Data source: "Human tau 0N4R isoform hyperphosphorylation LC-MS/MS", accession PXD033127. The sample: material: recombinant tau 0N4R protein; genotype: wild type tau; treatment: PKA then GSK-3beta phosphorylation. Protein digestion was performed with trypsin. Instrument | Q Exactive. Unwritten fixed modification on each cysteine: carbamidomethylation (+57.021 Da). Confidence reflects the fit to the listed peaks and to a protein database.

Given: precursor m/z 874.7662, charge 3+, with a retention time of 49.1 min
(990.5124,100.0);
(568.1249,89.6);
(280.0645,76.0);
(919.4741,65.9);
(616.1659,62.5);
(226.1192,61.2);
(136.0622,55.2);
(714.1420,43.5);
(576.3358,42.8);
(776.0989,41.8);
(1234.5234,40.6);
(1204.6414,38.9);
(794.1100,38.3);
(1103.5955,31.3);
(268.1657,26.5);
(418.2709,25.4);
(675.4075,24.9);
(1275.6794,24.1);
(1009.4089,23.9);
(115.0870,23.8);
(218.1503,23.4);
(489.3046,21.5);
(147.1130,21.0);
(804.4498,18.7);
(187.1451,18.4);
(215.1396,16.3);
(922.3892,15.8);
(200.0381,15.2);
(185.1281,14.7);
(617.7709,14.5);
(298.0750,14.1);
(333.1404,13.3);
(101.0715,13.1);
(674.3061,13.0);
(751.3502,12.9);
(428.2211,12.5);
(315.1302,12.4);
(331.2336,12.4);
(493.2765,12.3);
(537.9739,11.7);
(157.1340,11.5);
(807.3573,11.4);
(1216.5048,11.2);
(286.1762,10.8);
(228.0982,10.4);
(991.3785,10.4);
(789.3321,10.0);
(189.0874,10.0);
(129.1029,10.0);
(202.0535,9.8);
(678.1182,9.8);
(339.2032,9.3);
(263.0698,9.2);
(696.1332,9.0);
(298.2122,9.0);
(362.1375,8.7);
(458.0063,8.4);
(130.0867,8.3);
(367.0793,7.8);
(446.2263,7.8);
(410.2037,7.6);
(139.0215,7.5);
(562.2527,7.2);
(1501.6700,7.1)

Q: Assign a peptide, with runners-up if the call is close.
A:
* STGSIDM(ox)VDSPQLATLADEVSASLAK, probability 0.99

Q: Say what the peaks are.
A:
101.0715,immonium Q
129.1029,y1-H2O+
130.0867,y1-NH3+
147.1130,y1+
157.1340,LA-CO internal
185.1281,LA internal
187.1451,TL-CO internal
189.0874,b2+
215.1396,TL internal
218.1503,y2+
226.1192,PQ internal
228.0982,b3-H2O+
263.0698,DM(ox) internal
268.1657,LAT-H2O internal
286.1762,LAT internal
315.1302,b4-H2O+
331.2336,y3+
333.1404,b4+
339.2032,PQL internal
362.1375,DM(ox)V internal
418.2709,y4+
446.2263,b5+
489.3046,y5+
576.3358,y6+
675.4075,y7+
804.4498,y8+
807.3573,b8+
919.4741,y9+
922.3892,b9+
990.5124,y10+
1009.4089,b10+
1103.5955,y11+
1204.6414,y12+
1216.5048,b12-H2O+
1234.5234,b12+
1275.6794,y13+
1501.6700,b15-H2O+

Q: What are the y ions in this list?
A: y1, y2, y3, y4, y5, y6, y7, y8, y9, y10, y11, y12 and y13.